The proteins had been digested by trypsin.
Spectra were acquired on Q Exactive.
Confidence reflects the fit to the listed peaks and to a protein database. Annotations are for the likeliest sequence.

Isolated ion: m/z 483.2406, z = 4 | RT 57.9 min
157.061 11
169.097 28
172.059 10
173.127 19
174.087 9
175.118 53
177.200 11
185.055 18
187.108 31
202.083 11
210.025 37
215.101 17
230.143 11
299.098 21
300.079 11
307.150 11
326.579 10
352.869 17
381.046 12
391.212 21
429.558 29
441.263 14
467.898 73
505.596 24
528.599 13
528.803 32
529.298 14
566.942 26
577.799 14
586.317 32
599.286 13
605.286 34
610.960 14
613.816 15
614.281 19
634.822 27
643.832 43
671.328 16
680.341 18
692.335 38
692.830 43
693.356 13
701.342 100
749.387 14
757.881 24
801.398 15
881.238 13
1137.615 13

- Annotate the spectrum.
  175.118 (y1), 230.143 (y3^2+), 528.803 (y8^2+), 352.869 (y8^3+), 586.317 (y9^2+), 391.212 (y9^3+), 643.832 (y10^2+), 429.558 (y10^3+), 701.342 (y11^2+), 467.898 (y11^3+), 757.881 (y12^2+), 505.596 (y12^3+), 801.398 (y13^2+), 610.960 (y15^3+), 215.101 (b2), 577.799 (y9-17^2+), 634.822 (y10-18^2+), 692.335 (y11-18^2+), 692.830 (y11-17^2+), 749.387 (y12-17^2+), 187.108 (a2), 174.087 (internal-NS-28), 202.083 (internal-NS)

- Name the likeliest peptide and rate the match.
  VDNSLN[Deamidated]DDAIRQEQRR
Posterior probability: 99%

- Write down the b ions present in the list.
  b2.